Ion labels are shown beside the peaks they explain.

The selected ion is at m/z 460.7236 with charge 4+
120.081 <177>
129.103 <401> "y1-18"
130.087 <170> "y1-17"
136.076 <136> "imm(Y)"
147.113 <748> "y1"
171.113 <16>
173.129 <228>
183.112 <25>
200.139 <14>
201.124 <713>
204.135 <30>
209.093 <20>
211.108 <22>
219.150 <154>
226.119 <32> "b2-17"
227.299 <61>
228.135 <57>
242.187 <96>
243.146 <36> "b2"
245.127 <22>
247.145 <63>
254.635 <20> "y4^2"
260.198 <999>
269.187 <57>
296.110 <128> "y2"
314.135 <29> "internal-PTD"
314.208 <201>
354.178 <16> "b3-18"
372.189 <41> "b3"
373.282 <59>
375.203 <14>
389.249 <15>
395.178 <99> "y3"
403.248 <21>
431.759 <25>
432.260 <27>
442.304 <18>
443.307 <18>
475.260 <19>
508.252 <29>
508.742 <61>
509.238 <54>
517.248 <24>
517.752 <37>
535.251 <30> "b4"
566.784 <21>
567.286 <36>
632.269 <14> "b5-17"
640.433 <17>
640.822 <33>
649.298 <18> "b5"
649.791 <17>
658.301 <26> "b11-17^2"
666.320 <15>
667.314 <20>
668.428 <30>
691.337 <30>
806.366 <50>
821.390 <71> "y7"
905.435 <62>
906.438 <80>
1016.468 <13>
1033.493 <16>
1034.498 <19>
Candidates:
1) KNEYNQNKPTDIVC(+45.99)K (confidence 99%)
Mods: methylthio (MMTS) blocking on C14; Calculated mass: 1838.8655 Da; Precursor neutral mass: 1838.865 Da; Residues whose order the peaks leave open: K1-N2, Q6-K8, P9-D11

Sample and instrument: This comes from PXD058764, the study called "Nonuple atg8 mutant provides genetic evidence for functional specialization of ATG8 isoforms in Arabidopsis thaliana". The sample was taken from Arabidopsis thaliana. Protease: trypsin. Peptides were fragmented with HCD and the spectra were recorded on Orbitrap Exploris 480.